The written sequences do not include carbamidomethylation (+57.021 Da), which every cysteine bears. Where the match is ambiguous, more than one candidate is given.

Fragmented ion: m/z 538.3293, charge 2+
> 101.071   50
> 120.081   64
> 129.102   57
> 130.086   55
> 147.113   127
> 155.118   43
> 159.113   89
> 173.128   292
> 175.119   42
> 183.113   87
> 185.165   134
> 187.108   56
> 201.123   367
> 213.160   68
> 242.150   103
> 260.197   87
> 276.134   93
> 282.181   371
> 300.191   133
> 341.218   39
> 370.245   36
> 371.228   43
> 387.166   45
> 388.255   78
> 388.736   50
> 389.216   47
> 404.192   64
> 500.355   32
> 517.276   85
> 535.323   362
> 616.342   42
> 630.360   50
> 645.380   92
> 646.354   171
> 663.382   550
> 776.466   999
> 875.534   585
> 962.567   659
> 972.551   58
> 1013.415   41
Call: LSVLQFQIK (99%)
Mass error: +0.3 ppm; Explained intensity: 93%; Cleavages seen: 8 of 8; Measured neutral mass: 1074.644 Da; Stretches of unproven order: none
Ion assignments: 147.113 = y1, 260.197 = y2, 388.255 = y3, 535.323 = y4, 663.382 = y5, 776.466 = y6, 388.736 = y6^2, 875.534 = y7, 962.567 = y8, 201.123 = b2, 300.191 = b3, 129.102 = y1-H2O, 130.086 = y1-NH3, 370.245 = y3-H2O, 371.228 = y3-NH3, 646.354 = y5-NH3, 183.113 = b2-H2O, 282.181 = b3-H2O, 173.128 = a2, 159.113 = SV-CO internal, 185.165 = VL-CO internal, 187.108 = SV internal, 213.160 = VL internal, 242.150 = LQ internal, 276.134 = QF internal, 341.218 = VLQ internal, 389.216 = LQF internal, 404.192 = QFQ internal, 517.276 = LQFQ internal, 101.071 = Q immonium, 120.081 = F immonium

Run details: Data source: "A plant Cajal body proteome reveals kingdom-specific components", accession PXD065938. Biological source: Nicotiana benthamiana. Experimental condition: material: leaf nuclear fractions and isolated Cajal bodies; extract: fluorescence-activated sorted nuclei and particles, crosslink reversed; method: label-free, Orbitrap Exploris 480, top20 HCD; pooled peak list. Enzyme used for proteolysis: trypsin. The peak lists were processed by MaxQuant, which moves fragments of known charge to their 1+ m/z.